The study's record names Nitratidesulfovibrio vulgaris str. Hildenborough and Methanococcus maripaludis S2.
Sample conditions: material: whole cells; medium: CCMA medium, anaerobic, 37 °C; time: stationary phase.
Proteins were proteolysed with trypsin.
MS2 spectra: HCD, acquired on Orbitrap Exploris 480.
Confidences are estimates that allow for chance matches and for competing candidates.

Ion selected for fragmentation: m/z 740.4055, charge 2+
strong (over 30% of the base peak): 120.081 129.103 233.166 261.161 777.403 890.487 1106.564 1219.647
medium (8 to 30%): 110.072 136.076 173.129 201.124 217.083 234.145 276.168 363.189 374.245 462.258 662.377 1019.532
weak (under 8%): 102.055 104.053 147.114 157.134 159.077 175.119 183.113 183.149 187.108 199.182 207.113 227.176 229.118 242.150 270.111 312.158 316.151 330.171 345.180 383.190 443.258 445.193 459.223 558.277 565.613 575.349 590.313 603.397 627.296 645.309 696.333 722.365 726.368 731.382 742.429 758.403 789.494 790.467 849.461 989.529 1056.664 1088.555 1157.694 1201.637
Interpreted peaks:
mz,ion
233.17,a2
1106.56,y10
261.16,b2
1219.65,y11
120.08,Imm-F
890.49,y8
129.10,y1-18
777.40,y7
1019.53,y9
462.26,y4
662.38,y6
201.12,int(LS)
234.15,y2
363.19,y3
217.08,int(SE)
173.13,int(LS-28)
374.25,b3
1088.56,y10-18
345.18,y3-18
199.18,int(LL-28)
147.11,y1
1201.64,y11-18
102.06,Imm-E
183.11,int(LS-18)
229.12,int(LD)
445.19,int(SELD)
227.18,int(LL)
316.15,int(LDS)
Rank 1: FLLSELDSIVESK
Confidence in the match: 99%
Modifications: none; Elemental formula: C67H110N14O23; Error: +6.5 ppm; Intensity explained: 76%; Backbone bonds with an ion: 10 of 12; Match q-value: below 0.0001; Protein: Predicted transcriptional regluator (MMP0719, Q6LZB0)